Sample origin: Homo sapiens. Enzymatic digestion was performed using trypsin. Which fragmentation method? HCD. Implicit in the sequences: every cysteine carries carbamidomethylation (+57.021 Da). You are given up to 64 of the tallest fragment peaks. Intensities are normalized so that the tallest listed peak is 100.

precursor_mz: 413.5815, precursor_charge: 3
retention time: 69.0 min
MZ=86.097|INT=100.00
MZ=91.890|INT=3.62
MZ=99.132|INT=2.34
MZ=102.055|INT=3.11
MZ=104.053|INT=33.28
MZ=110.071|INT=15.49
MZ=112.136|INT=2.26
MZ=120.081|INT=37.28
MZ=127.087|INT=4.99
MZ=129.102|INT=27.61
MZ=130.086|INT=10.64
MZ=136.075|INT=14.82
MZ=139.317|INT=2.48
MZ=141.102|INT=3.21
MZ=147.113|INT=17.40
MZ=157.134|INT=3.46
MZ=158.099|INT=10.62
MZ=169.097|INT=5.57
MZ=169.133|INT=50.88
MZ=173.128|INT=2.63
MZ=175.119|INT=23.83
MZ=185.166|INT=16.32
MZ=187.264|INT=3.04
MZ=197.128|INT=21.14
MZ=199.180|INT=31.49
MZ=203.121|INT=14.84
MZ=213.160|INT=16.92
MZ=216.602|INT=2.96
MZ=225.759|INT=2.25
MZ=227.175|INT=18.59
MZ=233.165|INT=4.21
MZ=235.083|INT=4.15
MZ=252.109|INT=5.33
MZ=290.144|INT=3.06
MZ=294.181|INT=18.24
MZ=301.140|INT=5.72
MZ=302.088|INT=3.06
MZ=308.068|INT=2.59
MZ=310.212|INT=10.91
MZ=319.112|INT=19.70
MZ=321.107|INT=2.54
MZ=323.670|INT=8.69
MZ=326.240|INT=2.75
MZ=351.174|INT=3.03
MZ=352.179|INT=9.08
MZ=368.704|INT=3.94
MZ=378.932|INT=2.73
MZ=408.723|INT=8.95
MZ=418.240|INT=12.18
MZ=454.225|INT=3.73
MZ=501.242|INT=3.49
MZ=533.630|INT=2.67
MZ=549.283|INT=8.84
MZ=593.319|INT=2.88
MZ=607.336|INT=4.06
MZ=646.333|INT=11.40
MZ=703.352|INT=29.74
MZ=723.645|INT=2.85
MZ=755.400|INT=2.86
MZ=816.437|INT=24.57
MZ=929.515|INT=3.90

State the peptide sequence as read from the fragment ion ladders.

The 3+ precursor at m/z 413.5815 corresponds to a neutral mass of 1237.723 Da.

y ladder, starting at 19.018 for water plus a proton, read from the C-terminus:
y1 175.119: +156.101 = R
y2 290.144: +115.025 = D
y3 418.240: +128.096 = K
y4 549.283: +131.043 = M
y5 646.333: +97.050 = P
y6 703.352: +57.019 = G
y7 816.437: +113.085 = L/I
y8 929.515: +113.078 = L/I
Intact peptide (MH+) less the final y ion: 309.21 = a gap, left open

b fragments, read from the N-terminus, starting with one proton (1.007):
b2 197.128: +196.121 = a gap that could be P + V
b3 310.212: +113.084 = L/I

These singly charged ions give only part of the sequence: <gap 196.121>LLLGPMKDR. Each L may be isoleucine.

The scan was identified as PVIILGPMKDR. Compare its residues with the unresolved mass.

- PV: calculated 196.121, observed 196.121
Peptide mass: 1237.722 Da (calculated).

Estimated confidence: 0.99
Ion assignments:
175.119 y1 +R
290.144 y2 +D
418.240 y3 +K
549.283 y4 +M
646.333 y5 +P
323.670 y5(2+)
703.352 y6 +G
352.179 y6(2+)
816.437 y7 +L
408.723 y7(2+)
929.515 y8 +I
197.128 b2 +PV
310.212 b3 +I
169.133 a2
185.166 int VI-28
199.180 int II-28
213.160 int VI
227.175 int II
326.240 int VII
86.097 imm. L/I
104.053 imm. M